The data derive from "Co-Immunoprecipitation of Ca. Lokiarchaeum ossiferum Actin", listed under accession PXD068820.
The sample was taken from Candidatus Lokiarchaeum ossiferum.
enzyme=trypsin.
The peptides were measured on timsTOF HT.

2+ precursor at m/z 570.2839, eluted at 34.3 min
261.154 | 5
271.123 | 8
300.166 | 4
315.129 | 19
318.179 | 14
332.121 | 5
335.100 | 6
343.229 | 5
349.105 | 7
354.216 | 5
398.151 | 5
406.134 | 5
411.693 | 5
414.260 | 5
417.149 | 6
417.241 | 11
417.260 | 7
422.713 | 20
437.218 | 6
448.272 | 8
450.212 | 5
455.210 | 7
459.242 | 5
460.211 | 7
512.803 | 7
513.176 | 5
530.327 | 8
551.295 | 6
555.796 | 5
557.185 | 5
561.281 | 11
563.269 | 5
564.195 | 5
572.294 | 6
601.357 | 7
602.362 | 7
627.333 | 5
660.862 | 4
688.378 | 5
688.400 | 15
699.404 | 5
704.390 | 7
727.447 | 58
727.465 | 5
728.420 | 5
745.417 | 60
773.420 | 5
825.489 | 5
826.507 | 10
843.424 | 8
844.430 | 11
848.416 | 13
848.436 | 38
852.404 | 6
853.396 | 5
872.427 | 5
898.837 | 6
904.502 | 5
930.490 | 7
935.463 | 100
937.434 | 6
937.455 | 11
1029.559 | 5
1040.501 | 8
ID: GFSCGSAIVGGGK
Assignment confidence: secure
Other possibilities: none
Elemental formula: C48H78N14O16S
Precursor error: +8.0 ppm
Matched intensity: 42%
Backbone bonds with an ion: 9 of 12
Residues whose order the peaks leave open: G1-F2, G11-K13
Annotation: 261.154 is y3, 300.166 is y4-H2O, 318.179 is y4, 335.100 is internal-SCGS, 417.241 is y5, 530.327 is y6, 561.281 is precursor-H2O^2, 601.357 is y7, 688.400 is y8, 745.417 is y9, 848.436 is y10, 935.463 is y11